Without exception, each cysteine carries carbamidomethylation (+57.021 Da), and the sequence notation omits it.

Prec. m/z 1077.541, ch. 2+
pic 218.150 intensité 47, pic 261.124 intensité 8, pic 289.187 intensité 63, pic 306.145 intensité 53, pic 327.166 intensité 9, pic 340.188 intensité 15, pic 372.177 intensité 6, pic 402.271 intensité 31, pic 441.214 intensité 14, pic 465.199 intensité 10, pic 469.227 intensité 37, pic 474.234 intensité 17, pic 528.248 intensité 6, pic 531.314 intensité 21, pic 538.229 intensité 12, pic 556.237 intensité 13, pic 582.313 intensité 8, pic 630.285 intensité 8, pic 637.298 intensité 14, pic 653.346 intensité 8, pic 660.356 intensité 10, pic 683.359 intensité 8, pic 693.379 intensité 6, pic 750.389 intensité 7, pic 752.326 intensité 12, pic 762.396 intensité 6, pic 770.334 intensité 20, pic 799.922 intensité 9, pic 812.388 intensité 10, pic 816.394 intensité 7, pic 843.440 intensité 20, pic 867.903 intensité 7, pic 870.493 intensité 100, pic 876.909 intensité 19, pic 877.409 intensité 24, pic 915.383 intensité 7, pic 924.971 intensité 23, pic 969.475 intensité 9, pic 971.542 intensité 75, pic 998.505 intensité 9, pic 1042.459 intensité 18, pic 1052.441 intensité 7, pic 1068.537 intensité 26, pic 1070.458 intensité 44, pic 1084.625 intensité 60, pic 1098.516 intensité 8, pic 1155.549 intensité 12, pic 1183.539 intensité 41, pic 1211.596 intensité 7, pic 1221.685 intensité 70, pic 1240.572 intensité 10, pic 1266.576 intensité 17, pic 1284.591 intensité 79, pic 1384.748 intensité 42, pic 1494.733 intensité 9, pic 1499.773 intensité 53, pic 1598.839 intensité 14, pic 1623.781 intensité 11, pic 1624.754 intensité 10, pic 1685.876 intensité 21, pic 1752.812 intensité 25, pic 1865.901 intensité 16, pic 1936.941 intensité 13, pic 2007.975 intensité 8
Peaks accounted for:
y(2): 218.150
y(3): 289.187
y(4): 402.271
y(5): 531.314
y(6): 660.356
y(8): 870.493
y(9): 971.542
y(10): 1084.625
y(11): 1221.685
y(12): 1384.748
y(13): 1499.773
y(13)^2: 750.389
y(14): 1598.839
y(14)^2: 799.922
y(15): 1685.876
y(15)^2: 843.440
y(16)^2: 924.971
y(17)^2: 998.505
b(3): 306.145
b(5): 556.237
b(7): 770.334
b(9): 1070.458
b(10): 1183.539
b(11): 1284.591
b(13): 1494.733
b(14): 1623.781
b(14)^2: 812.388
b(15): 1752.812
b(15)^2: 876.909
b(16): 1865.901
b(17): 1936.941
b(18): 2007.975
b(5)-H2O: 538.229
b(6)-H2O: 637.298
b(7)-H2O: 752.326
b(8)-H2O: 915.383
b(9)-H2O: 1052.441
b(11)-H2O: 1266.576
b(15)-H2O^2: 867.903
a(5): 528.248
a(9): 1042.459
a(10): 1155.549
precursor-H2O^2: 1068.537
internal-PLE: 340.188
internal-LEQ(deam): 372.177
internal-YSVD: 465.199
internal-PLEQ(deam): 469.227
internal-PLEQ(deam)I: 582.313
internal-PLEQ(deam)IA: 653.346
b(15)^2 M+1: 877.409
Ranked matches: {"TGFYSVDYHLTPLEQ(deam)IAAK": "99%"}
PTMs: deamidation on Q15 | Monoisotopic mass: 2153.0681 Da | Cleavages seen: 16 of 18 | Source protein: Pyrophosphate--fructose 6-phosphate 1-phosphotransferase (pfp, A0A9W6GS06) | Protein positions: 339-357 | Precursor neutral mass: 2153.067 Da | Order not fixed by the main ion series: T1-G2, P12-L13

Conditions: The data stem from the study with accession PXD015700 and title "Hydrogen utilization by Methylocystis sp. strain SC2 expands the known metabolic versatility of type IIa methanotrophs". The material is from Methylocystis hydrogenophila. Sample conditions: strain: SC2; material: cells. Digest: trypsin. The mass spectrometer used for acquisition was Q Exactive.